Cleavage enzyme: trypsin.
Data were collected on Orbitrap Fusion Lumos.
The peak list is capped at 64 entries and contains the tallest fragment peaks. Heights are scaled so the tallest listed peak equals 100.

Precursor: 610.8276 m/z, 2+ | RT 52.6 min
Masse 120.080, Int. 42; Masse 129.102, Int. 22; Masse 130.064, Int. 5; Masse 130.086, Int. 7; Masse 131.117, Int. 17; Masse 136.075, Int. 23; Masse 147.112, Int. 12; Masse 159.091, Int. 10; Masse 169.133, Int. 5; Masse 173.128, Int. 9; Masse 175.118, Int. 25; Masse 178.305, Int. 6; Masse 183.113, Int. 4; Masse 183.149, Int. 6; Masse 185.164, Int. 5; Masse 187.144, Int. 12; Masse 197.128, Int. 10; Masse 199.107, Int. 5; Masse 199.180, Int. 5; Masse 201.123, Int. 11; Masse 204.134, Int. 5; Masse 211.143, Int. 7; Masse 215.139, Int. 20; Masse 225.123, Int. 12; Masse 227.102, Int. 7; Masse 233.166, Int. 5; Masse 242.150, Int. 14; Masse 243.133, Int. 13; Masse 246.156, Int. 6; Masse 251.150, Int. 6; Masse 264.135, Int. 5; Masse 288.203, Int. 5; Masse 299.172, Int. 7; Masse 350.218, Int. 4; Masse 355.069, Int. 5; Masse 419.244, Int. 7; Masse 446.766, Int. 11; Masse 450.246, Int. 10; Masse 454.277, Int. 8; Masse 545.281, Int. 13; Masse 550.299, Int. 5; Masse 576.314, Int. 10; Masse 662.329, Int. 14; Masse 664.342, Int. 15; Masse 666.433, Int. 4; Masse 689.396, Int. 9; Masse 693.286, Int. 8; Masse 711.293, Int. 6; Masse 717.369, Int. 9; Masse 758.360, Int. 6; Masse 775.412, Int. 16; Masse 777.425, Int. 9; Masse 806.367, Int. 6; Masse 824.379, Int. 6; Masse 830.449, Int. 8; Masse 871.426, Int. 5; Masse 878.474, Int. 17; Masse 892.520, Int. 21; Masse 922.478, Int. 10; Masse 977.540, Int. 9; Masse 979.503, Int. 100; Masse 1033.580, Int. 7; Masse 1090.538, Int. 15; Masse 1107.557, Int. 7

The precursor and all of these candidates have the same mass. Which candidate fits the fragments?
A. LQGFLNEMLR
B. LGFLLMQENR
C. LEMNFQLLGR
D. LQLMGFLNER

The peptide is LQGFLNEMLR (A). Counting the matched b and y ions gives 10 for A, 2 for B, 3 for C and 4 for D.

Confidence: confident
Fragment annotation:
y8 979.503
Imm-F 120.080
y1 175.118
y6 775.412
y9-NH3 1090.538
y5 662.329
b2 242.150
y9-H2O++ 545.281
b2-NH3 225.123
y7 922.478
b3 299.172
y3 419.244
y9 1107.557
y2 288.203